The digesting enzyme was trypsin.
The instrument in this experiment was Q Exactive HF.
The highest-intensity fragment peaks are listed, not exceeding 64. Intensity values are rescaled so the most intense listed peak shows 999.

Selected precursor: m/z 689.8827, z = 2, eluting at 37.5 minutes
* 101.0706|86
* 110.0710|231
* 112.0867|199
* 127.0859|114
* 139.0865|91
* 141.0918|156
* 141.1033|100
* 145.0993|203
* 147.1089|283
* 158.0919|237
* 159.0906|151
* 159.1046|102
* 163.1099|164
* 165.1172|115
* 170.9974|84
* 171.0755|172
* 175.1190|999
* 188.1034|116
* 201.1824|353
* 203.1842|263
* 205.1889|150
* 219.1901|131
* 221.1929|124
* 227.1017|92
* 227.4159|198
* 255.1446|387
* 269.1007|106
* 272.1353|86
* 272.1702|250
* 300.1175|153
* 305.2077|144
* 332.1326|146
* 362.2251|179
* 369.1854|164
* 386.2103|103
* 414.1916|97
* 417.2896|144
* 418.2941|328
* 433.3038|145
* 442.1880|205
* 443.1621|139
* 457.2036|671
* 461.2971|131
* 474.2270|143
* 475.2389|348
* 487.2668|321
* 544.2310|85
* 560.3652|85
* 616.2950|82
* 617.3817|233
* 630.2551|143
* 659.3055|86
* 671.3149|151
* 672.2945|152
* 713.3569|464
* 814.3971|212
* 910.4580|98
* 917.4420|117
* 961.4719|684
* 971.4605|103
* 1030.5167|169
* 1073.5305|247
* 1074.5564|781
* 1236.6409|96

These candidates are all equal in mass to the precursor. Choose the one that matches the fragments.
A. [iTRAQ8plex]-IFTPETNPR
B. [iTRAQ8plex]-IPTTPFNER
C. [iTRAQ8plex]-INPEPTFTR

[iTRAQ8plex]-IFTPETNPR, option A. Match counts for b and y ions: 9 for A, 3 for B and 3 for C.

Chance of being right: 99%
Labelled peaks: 175.1190 (y1), 272.1702 (y2), 386.2103 (y3), 487.2668 (y4), 616.2950 (y5), 713.3569 (y6), 814.3971 (y7), 961.4719 (y8), 418.2941 (b1), 158.0919 (y1-17), 255.1446 (y2-17), 369.1854 (y3-17), 442.1880 (internal PETN), 112.0867 (imm R-17)